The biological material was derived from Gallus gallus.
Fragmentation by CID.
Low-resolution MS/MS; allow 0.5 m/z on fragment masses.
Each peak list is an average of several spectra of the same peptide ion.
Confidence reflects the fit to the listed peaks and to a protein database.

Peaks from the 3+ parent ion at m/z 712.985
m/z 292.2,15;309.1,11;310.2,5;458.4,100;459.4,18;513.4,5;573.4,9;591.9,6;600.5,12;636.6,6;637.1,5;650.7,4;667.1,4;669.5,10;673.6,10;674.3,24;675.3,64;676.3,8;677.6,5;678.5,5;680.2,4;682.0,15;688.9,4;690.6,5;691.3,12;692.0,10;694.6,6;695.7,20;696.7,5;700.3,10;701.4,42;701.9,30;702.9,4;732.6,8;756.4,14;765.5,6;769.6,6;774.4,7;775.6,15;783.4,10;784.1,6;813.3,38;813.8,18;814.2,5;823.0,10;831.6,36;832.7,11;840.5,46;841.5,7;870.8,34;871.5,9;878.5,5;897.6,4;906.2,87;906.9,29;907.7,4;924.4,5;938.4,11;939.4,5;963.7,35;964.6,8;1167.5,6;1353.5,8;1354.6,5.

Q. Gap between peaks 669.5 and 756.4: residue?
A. Gap: 86.9 | Match: serine (S) | Residue mass: 87.0

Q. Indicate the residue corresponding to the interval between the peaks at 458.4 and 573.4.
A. Observed 115.0, residue mass 115.0, matched to aspartate (D).

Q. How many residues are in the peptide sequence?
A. The peptide is 18 residues long.

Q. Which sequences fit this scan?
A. NPDADRSPWC(cam)YTTDPSVR (99%)

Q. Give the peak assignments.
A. b3-H2O at 309.1; y4 at 458.4; y4 isotope at 459.4; b5 at 513.4; y5 at 573.4; b10²⁺ at 600.5; b6 at 669.5; y6 at 674.3; y17³⁺ at 675.3; b11²⁺ at 682.0; y11²⁺ at 691.3; b12²⁺ at 732.6; b7 at 756.4; y7 at 775.6; y13²⁺ at 813.3; b14-H2O²⁺ at 831.6; b14²⁺ at 840.5; y14²⁺ at 870.8; y15²⁺ at 906.2; y8 at 938.4; y8 isotope at 939.4; y16²⁺ at 963.7